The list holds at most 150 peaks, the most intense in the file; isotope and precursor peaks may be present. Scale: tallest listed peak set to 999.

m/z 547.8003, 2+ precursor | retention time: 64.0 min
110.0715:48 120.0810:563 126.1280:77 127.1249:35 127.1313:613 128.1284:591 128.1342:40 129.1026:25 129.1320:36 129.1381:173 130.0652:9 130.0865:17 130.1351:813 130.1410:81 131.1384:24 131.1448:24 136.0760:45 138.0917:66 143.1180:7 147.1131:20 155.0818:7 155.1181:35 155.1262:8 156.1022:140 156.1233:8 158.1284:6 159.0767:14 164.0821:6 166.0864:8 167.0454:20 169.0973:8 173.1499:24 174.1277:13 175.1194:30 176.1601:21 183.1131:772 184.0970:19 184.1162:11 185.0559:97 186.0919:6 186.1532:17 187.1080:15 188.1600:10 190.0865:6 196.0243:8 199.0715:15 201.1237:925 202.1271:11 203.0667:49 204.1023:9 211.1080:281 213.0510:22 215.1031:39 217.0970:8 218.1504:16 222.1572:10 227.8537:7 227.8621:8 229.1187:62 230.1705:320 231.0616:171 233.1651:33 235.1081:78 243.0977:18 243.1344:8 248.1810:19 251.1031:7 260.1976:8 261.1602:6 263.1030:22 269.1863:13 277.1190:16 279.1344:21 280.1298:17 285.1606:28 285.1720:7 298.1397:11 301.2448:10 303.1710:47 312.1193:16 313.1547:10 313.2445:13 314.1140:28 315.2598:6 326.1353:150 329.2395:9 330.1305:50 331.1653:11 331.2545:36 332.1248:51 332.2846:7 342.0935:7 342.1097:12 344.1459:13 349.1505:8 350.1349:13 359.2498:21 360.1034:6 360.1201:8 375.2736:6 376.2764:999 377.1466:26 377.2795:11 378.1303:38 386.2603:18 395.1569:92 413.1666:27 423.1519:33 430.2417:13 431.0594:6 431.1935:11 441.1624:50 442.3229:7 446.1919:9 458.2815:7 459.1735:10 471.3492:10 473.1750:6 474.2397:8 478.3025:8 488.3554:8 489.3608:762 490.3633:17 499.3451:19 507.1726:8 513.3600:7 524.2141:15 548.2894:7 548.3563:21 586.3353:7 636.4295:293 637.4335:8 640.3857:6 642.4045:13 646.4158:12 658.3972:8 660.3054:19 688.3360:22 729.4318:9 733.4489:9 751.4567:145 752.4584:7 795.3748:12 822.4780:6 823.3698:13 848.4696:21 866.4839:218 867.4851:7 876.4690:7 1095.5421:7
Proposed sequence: EVDDFLK[+229.1629] - almost certain, 98%
Molecular formula: C47[13C]4H80N9[15N]O16
Calculated mass: 1093.5858 Da
Mass error: +0.2 ppm
Intensity explained: 75%
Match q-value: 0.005
Residues whose order the peaks leave open: E1-V2
Peak annotations: 120.0810 imm F, 126.1280 reporter ion, 127.1249 reporter ion, 127.1313 reporter ion, 128.1284 reporter ion, 128.1342 reporter ion, 129.1320 reporter ion, 129.1381 reporter ion, 130.1351 reporter ion, 130.1410 reporter ion, 131.1384 reporter ion, 131.1448 reporter ion, 187.1080 int(VD-CO), 201.1237 a2+, 202.1271 a2+ iso1, 203.0667 int(DD-CO), 211.1080 b2-H2O+, 215.1031 int(VD), 229.1187 b2+, 230.1705 intact tag, 231.0616 int(DD), 233.1651 int(FL-CO), 235.1081 int(DF-CO), 261.1602 int(FL), 263.1030 int(DF), 326.1353 b3-H2O+, 330.1305 int(VDD), 344.1459 b3+, 359.2498 y1-NH3+, 376.2764 y1+, 377.2795 y1+ iso1, 378.1303 int(DDF), 441.1624 b4-H2O+, 459.1735 b4+, 471.3492 y2-H2O+, 489.3608 y2+, 490.3633 y2+ iso1, 636.4295 y3+, 637.4335 y3+ iso1, 733.4489 y4-H2O+, 751.4567 y4+, 752.4584 y4+ iso1, 848.4696 y5-H2O+, 866.4839 y5+, 867.4851 y5+ iso1

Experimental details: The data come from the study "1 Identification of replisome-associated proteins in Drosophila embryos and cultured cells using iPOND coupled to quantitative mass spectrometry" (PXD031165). Sampled organism(s): Drosophila melanogaster. Conditions of this sample: extract: iPOND streptavidin pull-down of EdU-labelled nascent chromatin; multiplexed conditions: EdU pulse and thymidine chase replicates. Enzyme: trypsin. Acquired with HCD fragmentation.